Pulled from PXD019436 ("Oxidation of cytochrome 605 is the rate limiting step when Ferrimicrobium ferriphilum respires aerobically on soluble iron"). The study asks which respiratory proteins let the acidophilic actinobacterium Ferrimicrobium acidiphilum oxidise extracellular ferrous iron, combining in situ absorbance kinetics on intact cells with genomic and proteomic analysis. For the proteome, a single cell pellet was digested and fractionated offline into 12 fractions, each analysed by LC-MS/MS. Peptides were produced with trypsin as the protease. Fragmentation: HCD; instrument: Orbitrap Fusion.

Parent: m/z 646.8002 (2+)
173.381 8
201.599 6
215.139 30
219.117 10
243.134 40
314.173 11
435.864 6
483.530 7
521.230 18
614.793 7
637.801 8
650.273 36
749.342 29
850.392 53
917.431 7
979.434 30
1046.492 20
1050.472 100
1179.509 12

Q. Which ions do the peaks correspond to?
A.
- 1050.472: y8
- 850.392: y6
- 243.134: b2
- 650.273: y4
- 215.139: a2
- 979.434: y7
- 749.342: y5
- 521.230: y3
- 1179.509: y9
- 314.173: b3
- 637.801: precursor-H2O++

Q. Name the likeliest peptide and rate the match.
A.
1) LEAETVQ(deam)WC(cam)R (very high)

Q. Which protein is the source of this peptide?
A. 1,4-dihydroxy-2-naphthoyl-CoA synthase (menB1, A0A0D8FU93), residues 203 to 212.

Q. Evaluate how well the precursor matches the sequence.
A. Using the theoretical m/z of 646.8006, one obtains an error of -0.6 ppm.

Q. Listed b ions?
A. b2 and b3.